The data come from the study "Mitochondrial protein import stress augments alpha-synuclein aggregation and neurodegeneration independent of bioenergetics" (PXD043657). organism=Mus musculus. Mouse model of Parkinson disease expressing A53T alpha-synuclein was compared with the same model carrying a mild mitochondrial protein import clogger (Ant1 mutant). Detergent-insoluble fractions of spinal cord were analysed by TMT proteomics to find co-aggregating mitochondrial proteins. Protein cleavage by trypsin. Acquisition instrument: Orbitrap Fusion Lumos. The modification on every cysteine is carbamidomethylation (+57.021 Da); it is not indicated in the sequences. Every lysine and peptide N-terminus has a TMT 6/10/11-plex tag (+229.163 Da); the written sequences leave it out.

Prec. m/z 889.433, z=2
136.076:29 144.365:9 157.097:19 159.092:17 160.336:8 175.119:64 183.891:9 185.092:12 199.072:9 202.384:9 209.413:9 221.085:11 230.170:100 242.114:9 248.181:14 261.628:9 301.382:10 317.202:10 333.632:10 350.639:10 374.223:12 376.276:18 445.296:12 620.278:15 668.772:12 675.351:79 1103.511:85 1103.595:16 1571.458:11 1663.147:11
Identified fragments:
| m/z | ion |
|---|---|
| 230.170 | cleaved tag |
| 1103.511 | y10+ |
| 675.351 | b5+ |
| 175.119 | y1+ |
| 157.097 | int(GV) |
| 159.092 | immonium W |
| 620.278 | y5+ |
| 374.223 | b2+ |
| 445.296 | a3+ |
| 317.202 | b1+ |
| 242.114 | int(PGS) |
Matches: {"SGVSDPGSLESGWDR": 0.90}
PTMs: only the fixed ones
Bond coverage: 5 of 14
Taxon: Mus musculus
Measured neutral mass: 1776.851 Da
Residues whose order the peaks leave open: V3-D5, P6-E10, S11-D14